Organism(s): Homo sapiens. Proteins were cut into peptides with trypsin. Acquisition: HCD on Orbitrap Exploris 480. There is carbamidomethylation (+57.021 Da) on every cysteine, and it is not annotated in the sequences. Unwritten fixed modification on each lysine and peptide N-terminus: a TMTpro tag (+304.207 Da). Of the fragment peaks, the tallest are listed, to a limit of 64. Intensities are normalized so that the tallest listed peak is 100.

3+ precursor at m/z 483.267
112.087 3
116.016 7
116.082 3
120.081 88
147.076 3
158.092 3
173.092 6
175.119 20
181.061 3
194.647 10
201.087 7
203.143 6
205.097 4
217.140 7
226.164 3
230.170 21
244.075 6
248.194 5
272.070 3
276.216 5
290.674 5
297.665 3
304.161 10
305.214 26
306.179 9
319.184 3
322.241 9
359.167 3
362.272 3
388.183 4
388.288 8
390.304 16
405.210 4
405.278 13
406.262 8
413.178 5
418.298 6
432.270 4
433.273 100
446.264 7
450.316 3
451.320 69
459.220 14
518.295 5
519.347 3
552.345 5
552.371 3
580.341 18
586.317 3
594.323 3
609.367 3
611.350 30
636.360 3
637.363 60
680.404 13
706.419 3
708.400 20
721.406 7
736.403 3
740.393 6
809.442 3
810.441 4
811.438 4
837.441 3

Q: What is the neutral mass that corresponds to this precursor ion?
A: Take the m/z, subtract 1.00728, multiply what remains by 3, and you get 1446.779 Da.

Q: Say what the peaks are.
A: 451.320 = y(1)+ +K, 226.164 = y(1)++, 611.350 = y(2)+ +C, 306.179 = y(2)++, 740.393 = y(3)+ +E, 433.273 = b(1)+ +Q, 580.341 = b(2)+ +F, 637.363 = b(3)+ +G, 708.400 = b(4)+ +A, 837.441 = b(5)+ +E, 594.323 = y(2)-NH3+, 297.665 = y(2)-NH3++, 405.278 = a(1)+, 552.345 = a(2)+, 609.367 = a(3)+, 680.404 = a(4)+, 809.442 = a(5)+, 173.092 = int(AE-CO), 201.087 = int(AE), 205.097 = int(FG), 120.081 = immonium F, 305.214 = tag ion, 810.441 = a(5)+ M+1

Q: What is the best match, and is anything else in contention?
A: QFGAECK (99%)

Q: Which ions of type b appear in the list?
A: b1, b2, b3, b4 and b5.

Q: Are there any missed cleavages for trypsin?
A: There are none.

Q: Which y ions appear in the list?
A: y1, y2 and y3.